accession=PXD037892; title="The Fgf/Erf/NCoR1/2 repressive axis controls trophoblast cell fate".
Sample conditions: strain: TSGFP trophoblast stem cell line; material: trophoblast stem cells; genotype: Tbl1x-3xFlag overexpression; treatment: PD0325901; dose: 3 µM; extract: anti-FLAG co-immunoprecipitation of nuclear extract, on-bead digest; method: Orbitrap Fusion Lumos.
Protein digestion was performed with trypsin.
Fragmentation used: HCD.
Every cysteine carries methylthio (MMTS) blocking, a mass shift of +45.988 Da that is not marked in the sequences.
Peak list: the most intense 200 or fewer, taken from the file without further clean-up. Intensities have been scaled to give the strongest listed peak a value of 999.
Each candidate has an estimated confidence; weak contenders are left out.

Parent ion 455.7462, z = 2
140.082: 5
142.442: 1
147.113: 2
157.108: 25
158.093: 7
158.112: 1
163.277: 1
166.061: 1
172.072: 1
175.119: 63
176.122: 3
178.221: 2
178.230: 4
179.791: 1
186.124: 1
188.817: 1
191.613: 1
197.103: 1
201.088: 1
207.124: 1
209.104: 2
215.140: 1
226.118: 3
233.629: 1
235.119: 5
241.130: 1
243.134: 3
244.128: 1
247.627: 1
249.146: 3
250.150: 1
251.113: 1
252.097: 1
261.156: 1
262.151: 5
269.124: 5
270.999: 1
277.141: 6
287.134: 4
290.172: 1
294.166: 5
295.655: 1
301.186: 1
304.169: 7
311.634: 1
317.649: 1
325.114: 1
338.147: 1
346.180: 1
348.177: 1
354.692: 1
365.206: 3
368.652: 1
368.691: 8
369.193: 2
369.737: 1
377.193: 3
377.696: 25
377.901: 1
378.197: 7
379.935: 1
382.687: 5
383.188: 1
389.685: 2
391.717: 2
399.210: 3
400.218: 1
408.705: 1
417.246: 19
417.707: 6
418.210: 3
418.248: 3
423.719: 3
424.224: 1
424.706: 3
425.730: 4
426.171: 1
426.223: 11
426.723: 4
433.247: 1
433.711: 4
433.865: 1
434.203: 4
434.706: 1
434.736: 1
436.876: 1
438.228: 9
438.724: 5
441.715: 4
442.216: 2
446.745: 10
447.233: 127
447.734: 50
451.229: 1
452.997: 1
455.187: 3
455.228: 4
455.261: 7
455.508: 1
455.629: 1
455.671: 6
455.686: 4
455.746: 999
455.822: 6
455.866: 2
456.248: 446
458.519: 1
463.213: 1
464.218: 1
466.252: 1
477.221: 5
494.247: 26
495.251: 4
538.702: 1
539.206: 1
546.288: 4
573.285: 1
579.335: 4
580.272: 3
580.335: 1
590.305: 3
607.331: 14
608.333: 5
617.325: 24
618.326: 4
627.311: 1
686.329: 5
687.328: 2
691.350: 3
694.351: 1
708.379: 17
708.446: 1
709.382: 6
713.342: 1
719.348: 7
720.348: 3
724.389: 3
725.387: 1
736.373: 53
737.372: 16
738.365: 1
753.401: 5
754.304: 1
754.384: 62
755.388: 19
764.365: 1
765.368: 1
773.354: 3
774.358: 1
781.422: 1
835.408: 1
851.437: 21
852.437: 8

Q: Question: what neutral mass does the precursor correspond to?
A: Applying (m/z − 1.00728) × 2 yields 909.478 Da.

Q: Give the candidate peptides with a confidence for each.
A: RHAELER (99%)

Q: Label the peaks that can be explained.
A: y1-H2O (157.108), y1-NH3 (158.093), y1-H2O 13C (158.112), y1 (175.119), y1 13C (176.122), int. AE (201.088), int. HA (209.104), int. EL-CO (215.140), int. EL (243.134), b4++ (247.627), b2-NH3 (277.141), y2-NH3 (287.134), b2 (294.166), b5-NH3++ (295.655), b5++ (304.169), int. HAE (338.147), b3-NH3 (348.177), b3 (365.206), b6++ (368.691), b6++ 13C (369.193), y6++ (377.696), y6++ 13C (378.197), y3-NH3 (400.218), y3 (417.246), y3 13C (418.248), prec-H2O++ (446.745), prec-NH3++ (447.233), prec-NH3++ 13C (447.734), int. HAEL (451.229), prec++ (455.746), prec++ 13C (456.248), a4 (466.252), b4-NH3 (477.221), b4 (494.247), b4 13C (495.251), y4 (546.288), a5 (579.335), a5 13C (580.335), b5-NH3 (590.305), b5 (607.331), b5 13C (608.333), y5 (617.325), y5 13C (618.326), a6 (708.379), a6 13C (709.382), b6-NH3 (719.348), b6-NH3 13C (720.348), b6 (736.373), b6 13C (737.372), y6 (754.384), y6 13C (755.388)